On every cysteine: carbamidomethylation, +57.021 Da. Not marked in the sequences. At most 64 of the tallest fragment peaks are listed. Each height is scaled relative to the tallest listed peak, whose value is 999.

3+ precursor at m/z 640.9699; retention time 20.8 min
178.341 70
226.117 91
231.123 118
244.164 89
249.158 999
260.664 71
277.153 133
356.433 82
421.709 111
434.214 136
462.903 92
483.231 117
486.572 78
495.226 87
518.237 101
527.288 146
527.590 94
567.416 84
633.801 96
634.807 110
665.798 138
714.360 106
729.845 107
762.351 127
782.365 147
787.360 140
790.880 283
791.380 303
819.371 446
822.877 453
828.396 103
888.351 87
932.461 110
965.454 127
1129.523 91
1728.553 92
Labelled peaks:
* 249.158 = a2
* 277.153 = b2
* 421.709 = b7++
* 495.226 = b8++
* 527.288 = y4-H2O
* 633.801 = y11-CH4SO++
* 665.798 = y11++
* 729.845 = y12++
* 762.351 = y6
* 787.360 = y13++
* 790.880 = y14-CH4SO++
* 791.380 = y14-CH4SO++ isotope
* 819.371 = y7
* 822.877 = y14++
* 932.461 = y8
Likeliest peptide: YIADKHNM(ox)LGGCP(ox)KER, probability 0.70

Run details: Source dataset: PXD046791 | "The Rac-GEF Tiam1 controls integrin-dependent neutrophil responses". The sample under study is from Mus musculus. Sample details: material: neutrophils; treatment: fMLP; bait GST-Rac1-G15A; extract: GST-Rac1-G15A pull-down, high-pH reversed-phase fractions. Digestion: trypsin. Acquisition details: instrument Orbitrap Fusion Lumos, fragmentation HCD.